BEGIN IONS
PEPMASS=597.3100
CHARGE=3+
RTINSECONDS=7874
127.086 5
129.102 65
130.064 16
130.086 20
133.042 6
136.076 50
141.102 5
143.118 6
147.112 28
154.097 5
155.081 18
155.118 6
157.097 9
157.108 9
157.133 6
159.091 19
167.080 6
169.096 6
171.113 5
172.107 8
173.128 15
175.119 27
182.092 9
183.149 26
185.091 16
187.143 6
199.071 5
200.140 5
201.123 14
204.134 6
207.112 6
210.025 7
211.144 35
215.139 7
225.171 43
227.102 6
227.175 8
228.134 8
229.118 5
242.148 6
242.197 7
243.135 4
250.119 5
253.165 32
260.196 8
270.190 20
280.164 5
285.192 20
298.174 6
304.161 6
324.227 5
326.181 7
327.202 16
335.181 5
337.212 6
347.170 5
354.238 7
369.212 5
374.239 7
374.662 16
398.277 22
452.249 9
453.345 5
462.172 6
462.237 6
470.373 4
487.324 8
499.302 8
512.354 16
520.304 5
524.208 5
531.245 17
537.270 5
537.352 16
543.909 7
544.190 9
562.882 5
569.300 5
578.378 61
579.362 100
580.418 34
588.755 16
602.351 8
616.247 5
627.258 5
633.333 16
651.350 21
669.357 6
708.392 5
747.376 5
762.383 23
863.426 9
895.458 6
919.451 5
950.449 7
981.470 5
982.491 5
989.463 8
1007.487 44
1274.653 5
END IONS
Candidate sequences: {"QAPSIATIGSTC[Carbamidomethyl]DLNLK with an M+1 precursor": 0.90}
Mods: carbamidomethylation on C12; Monoisotopic mass: 1787.9087 Da; Matched intensity: 22%; Bonds covered: 10 of 16; Species: Homo sapiens; Precursor neutral mass: 1788.908 Da (M+1 peak); Residues whose order the peaks leave open: Q1-T7
Fragment assignments: y1-H2O = 129.10, y9 = 1007.49, y1 = 147.11, y6 = 762.38, b7-H2O = 651.35, y1-NH3 = 130.09, y7 = 863.43, b2-H2O = 182.09, y9-H2O = 989.46, a2 = 172.11, y4 = 487.32, y2 = 260.20, y5 = 602.35, y3 = 374.24, y8 = 950.45, b7 = 669.36, imm C(cam) = 133.04, y12-H2O = 1274.65

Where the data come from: Organism(s): Homo sapiens. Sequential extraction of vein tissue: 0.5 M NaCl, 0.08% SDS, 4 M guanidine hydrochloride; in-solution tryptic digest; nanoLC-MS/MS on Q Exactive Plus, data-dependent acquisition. The sample: material: saphenous vein tissue; clinical group: normal saphenous vein; extract: 4 M guanidine hydrochloride extract. Digestion of the proteins employed trypsin. Fragmentation was carried out by HCD.